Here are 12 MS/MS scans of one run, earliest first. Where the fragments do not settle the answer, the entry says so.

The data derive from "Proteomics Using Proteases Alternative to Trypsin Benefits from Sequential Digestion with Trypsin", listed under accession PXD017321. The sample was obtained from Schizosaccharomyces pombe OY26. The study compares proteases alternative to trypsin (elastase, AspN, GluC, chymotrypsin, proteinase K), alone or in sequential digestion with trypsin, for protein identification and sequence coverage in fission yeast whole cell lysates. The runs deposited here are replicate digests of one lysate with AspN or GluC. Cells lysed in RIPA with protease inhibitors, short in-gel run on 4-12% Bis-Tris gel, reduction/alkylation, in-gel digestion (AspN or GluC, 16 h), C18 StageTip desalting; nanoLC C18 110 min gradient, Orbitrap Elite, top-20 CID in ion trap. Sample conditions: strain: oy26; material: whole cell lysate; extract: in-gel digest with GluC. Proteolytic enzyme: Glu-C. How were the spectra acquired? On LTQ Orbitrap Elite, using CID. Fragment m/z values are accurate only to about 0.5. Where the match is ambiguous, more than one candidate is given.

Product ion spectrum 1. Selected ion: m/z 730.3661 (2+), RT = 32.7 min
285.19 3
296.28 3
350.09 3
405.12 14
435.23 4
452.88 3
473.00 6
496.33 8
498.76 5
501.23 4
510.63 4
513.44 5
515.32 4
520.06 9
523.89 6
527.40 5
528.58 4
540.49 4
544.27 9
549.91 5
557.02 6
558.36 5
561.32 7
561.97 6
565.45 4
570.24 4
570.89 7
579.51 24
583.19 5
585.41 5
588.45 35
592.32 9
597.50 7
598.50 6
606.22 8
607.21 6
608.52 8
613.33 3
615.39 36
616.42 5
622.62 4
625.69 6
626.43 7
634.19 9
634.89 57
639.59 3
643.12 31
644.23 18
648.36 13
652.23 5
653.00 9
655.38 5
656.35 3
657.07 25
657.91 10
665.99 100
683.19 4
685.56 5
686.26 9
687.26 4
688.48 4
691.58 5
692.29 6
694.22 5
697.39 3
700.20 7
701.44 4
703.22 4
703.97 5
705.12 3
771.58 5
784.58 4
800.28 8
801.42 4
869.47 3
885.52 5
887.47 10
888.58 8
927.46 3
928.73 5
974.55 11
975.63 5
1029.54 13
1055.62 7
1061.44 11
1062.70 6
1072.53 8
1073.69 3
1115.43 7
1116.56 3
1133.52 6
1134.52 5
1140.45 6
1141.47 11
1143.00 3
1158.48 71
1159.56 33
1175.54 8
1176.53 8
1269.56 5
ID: GVQPSSSNAARRTE - 99%
Ion assignments: y3 405.12 | y4 561.32 | y11 1175.54 | y11²⁺ 588.45 | b3 285.19 | b7 643.12 | b11 1055.62 | b13²⁺ 657.07 | y4-NH3 544.27 | y6-NH3 686.26 | y8-NH3 887.47 | y9-NH3 974.55 | y10-NH3 1061.44 | y11-NH3 1158.48 | y11-H2O²⁺ 579.51 | y5-NH3 or a7 615.39 | y7-NH3 or a9 800.28 | y6-NH3+i 687.26 | y9-NH3+i 975.63 | y11-NH3+i 1159.56

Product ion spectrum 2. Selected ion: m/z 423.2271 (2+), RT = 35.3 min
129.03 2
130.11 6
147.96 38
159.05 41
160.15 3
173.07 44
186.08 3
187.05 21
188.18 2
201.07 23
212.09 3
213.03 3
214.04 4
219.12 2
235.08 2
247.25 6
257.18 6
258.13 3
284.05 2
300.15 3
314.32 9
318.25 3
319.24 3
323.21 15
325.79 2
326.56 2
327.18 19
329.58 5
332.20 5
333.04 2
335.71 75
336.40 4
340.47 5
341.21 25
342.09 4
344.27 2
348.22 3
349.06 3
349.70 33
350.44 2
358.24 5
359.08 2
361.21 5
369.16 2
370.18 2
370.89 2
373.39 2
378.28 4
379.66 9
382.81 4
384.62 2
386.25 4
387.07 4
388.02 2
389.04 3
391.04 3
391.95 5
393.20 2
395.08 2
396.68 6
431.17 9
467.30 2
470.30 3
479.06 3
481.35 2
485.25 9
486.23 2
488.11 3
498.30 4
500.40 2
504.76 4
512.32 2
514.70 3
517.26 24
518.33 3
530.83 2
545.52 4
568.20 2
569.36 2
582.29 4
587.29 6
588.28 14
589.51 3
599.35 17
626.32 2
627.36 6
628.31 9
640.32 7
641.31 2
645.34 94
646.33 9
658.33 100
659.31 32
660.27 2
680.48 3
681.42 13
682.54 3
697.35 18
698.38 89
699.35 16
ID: SLQRNVE - 95%
Ion assignments: y1 147.96 | y3 361.21 | y4 517.26 | y5 645.34 | y5²⁺ 323.21 | y6²⁺ 379.66 | b2 201.07 | b4 485.25 | b5 599.35 | b6 698.38 | b6²⁺ 349.70 | y5-NH3 628.31 | y5-H2O²⁺ 314.32 | b5-NH3 582.29 | b6-NH3 681.42 | a2 173.07 | b4+i 486.23 | y4+i 518.33 | y5+i 646.33 | b6-NH3+i 682.54 | b6+i 699.35

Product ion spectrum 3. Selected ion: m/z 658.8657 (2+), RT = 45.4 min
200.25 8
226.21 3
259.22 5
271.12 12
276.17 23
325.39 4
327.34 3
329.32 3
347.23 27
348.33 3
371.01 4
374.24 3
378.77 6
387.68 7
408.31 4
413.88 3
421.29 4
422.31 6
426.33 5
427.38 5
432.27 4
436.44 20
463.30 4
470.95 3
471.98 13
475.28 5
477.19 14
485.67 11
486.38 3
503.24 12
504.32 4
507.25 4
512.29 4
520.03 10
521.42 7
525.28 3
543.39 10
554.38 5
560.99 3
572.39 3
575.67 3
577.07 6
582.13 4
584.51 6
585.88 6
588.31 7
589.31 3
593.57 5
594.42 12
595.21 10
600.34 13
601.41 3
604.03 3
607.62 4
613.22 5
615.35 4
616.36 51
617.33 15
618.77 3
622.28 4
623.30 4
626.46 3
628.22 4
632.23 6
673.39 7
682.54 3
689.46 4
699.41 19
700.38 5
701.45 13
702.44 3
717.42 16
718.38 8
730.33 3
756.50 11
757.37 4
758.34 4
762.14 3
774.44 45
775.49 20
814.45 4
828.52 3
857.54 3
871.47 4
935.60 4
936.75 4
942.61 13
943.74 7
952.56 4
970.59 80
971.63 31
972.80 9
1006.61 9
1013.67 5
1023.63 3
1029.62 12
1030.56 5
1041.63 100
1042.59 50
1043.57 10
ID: unknown

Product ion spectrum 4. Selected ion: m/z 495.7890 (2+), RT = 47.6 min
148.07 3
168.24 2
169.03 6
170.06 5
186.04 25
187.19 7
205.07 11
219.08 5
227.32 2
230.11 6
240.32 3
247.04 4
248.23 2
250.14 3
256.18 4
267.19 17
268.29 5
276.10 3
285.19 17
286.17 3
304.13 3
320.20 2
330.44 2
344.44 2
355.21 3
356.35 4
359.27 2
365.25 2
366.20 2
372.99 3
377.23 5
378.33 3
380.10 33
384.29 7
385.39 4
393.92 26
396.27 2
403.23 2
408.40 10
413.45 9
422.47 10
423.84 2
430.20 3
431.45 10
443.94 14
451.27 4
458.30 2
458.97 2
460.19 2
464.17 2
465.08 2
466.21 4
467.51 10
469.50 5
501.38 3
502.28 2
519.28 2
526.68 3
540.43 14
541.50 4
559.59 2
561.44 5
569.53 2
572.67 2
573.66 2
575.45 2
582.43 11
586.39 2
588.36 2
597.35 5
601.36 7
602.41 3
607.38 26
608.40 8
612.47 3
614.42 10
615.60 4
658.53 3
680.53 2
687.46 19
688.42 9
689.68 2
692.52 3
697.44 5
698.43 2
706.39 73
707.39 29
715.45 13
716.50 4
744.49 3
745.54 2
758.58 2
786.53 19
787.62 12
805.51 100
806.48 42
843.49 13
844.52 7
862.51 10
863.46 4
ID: GKVVRFVGE - 98%
Ion assignments: y1 148.07 | y2 205.07 | y3 304.13 | y4 451.27 | y5 607.38 | y6 706.39 | y7 805.51 | y8²⁺ 467.51 | b2 186.04 | b3 285.19 | b4 384.29 | b5 540.43 | b6 687.46 | b7 786.53 | b7²⁺ 393.92 | b8 843.49 | b8²⁺ 422.47 | b2-NH3 169.03 | b3-H2O 267.19 | b4-H2O 366.20 | b5+i 541.50 | y5+i 608.40 | y6+i 707.39 | b7+i 787.62 | y7+i 806.48 | b8+i 844.52

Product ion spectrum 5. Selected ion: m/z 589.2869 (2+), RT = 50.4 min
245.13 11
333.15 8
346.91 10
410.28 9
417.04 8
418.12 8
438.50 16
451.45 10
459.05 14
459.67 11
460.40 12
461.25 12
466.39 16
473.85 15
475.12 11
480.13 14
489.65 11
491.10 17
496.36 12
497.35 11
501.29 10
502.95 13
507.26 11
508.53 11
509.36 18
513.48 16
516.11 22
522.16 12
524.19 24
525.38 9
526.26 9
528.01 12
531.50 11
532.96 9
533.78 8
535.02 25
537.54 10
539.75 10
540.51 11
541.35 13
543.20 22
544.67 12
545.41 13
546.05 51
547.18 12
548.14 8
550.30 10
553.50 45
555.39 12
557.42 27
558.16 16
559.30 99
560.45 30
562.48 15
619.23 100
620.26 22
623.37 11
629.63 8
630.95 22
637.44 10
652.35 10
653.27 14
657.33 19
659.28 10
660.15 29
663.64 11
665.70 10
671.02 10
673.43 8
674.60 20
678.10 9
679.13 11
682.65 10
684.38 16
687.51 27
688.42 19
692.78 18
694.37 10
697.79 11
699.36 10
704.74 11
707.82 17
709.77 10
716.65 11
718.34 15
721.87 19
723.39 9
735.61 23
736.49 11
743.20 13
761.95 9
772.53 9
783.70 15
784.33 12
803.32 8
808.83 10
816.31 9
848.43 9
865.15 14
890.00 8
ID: unassigned

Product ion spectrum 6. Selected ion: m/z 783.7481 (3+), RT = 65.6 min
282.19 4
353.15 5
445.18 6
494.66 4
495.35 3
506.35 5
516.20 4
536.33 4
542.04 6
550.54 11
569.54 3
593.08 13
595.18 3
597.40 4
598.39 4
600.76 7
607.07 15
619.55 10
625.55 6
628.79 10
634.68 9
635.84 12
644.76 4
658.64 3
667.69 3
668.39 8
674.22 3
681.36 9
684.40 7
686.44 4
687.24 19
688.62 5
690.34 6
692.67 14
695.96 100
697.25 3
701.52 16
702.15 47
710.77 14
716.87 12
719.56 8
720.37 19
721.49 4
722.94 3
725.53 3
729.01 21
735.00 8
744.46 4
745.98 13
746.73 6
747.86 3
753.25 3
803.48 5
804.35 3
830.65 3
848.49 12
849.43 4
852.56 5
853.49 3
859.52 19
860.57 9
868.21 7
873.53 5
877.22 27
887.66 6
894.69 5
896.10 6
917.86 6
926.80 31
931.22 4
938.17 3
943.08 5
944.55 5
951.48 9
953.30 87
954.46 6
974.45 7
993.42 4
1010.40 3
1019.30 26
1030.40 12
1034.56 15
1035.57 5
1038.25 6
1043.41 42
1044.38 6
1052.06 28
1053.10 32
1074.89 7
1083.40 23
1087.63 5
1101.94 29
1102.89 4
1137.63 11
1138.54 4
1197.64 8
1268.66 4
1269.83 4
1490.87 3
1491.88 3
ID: unassigned

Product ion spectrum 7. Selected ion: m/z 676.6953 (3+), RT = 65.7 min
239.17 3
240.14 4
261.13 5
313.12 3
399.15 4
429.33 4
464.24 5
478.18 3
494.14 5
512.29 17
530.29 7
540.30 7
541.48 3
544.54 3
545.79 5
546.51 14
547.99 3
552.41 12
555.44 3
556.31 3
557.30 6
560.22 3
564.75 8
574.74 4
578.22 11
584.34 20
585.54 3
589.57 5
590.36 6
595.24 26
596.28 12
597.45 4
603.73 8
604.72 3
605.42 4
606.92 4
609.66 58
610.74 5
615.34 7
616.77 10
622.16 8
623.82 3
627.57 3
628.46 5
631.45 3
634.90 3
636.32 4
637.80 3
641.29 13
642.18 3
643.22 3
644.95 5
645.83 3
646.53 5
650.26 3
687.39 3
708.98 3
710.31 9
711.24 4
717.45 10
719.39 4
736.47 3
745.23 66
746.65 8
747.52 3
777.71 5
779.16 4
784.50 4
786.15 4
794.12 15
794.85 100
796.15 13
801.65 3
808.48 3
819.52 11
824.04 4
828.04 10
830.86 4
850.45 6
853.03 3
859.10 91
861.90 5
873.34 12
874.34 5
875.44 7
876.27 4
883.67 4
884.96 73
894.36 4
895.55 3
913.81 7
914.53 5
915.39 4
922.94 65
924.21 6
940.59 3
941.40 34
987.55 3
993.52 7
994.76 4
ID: unidentified

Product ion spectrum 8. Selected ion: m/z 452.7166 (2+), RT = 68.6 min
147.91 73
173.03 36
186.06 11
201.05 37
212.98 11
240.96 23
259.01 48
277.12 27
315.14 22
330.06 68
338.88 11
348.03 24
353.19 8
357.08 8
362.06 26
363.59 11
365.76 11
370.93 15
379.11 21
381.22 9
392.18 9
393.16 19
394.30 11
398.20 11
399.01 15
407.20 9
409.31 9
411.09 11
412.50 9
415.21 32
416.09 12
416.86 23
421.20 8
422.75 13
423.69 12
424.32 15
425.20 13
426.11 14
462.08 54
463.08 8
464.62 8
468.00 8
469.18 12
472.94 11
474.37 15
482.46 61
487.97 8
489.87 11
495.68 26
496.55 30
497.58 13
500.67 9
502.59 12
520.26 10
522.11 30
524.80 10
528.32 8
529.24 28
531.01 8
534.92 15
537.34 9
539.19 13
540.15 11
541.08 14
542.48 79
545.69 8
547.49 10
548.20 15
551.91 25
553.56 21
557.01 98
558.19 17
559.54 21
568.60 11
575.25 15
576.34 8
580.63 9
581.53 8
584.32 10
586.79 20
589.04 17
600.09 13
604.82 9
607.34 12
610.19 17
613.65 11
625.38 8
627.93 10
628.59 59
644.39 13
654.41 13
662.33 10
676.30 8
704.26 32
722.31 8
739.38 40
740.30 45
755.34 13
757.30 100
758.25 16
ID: SIEINAEE - 95%
Ion assignments: y1 147.91 | y3 348.03 | y4 462.08 | y5 575.25 | y6 704.26 | b2 201.05 | b3 330.06 | b7 757.30 | b5-H2O 539.19 | b6-H2O 610.19 | b7-NH3 740.30 | a2 173.03 | y4+i 463.08 | b7+i 758.25

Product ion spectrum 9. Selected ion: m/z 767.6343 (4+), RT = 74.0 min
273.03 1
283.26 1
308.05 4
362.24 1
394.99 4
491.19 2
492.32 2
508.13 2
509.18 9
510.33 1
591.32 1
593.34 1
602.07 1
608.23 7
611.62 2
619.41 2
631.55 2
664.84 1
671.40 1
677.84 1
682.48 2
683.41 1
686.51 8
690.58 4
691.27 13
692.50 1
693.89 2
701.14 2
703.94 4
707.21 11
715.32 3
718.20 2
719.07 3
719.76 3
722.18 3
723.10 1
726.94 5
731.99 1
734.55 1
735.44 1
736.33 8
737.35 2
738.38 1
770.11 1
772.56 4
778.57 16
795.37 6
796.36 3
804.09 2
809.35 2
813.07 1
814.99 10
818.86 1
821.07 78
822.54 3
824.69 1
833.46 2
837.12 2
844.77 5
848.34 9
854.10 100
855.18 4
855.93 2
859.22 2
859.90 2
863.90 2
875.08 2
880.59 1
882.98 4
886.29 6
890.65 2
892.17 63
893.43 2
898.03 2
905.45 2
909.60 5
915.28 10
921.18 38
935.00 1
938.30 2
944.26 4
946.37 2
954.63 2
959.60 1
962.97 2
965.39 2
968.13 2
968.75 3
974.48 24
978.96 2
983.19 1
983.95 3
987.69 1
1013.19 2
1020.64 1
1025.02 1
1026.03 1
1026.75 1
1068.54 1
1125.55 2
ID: YFNKELPKIQASEGPTSARITQVNSC[Carbamidomethyl]E - 99%
Ion assignments: y2 308.05 | y4 509.18 | y5 608.23 | y6 736.33 | b6 795.37 | b22³⁺ 821.07 | b23³⁺ 854.10 | b24³⁺ 892.17 | b25³⁺ 921.18 | b26³⁺ 974.48 | y4-H2O 491.19 | y4+i 510.33 | y6+i 737.35 | b6+i 796.36

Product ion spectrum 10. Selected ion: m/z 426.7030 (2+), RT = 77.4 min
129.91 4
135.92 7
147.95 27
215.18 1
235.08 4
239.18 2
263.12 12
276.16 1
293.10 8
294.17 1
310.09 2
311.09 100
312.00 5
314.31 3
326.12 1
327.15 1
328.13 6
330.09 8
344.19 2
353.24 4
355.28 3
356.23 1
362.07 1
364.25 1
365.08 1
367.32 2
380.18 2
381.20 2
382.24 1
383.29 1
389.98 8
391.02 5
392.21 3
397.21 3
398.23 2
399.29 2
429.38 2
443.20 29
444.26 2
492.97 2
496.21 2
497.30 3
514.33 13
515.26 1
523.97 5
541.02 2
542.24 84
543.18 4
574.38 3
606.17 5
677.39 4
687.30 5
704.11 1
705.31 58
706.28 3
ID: VDDIVYE - 85%; or EAEIVYE - 5%
Ion assignments, assuming the first: y1 147.95 | y2 311.09 | b3 330.09 | b4 443.20 | b5 542.24 | b6 705.31 | y2-H2O 293.10 | b6-H2O 687.30 | a5 514.33 | b4+i 444.26 | b5+i 543.18 | b6+i 706.28

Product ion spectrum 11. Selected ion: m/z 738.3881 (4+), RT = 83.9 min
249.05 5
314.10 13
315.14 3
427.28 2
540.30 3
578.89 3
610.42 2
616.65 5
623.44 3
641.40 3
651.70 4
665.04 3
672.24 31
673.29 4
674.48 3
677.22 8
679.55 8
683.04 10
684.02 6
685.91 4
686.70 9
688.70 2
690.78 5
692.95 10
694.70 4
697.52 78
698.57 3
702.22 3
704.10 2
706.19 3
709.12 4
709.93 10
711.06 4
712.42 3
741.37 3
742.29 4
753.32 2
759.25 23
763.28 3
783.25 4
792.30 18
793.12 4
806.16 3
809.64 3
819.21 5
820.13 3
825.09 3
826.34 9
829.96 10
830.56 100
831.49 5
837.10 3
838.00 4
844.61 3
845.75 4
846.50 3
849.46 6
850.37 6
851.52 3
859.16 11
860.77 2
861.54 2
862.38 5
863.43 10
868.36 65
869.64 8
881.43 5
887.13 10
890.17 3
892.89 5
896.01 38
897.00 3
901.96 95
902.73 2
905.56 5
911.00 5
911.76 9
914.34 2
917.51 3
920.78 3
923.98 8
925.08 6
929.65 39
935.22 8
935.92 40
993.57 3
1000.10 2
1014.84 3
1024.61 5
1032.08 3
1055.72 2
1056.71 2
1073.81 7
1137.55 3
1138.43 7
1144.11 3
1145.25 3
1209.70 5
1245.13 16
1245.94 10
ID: no confident match

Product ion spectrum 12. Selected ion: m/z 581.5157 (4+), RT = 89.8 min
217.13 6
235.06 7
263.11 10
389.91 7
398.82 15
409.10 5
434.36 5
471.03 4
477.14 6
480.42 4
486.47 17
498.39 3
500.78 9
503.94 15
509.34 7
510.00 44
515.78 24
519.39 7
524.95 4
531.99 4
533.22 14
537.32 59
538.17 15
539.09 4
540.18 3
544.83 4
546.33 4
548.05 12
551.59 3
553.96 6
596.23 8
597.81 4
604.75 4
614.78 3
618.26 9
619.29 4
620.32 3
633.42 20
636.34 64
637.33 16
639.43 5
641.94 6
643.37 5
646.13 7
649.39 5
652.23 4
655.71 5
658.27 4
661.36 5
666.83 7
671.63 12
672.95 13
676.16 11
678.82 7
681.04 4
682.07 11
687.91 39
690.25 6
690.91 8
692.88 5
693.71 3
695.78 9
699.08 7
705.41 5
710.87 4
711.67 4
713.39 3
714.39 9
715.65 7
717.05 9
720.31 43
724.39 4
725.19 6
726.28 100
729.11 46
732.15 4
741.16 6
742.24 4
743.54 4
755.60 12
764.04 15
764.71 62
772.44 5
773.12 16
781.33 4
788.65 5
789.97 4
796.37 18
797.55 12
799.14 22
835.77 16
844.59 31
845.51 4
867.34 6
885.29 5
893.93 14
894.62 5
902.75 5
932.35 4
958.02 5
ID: no reliable match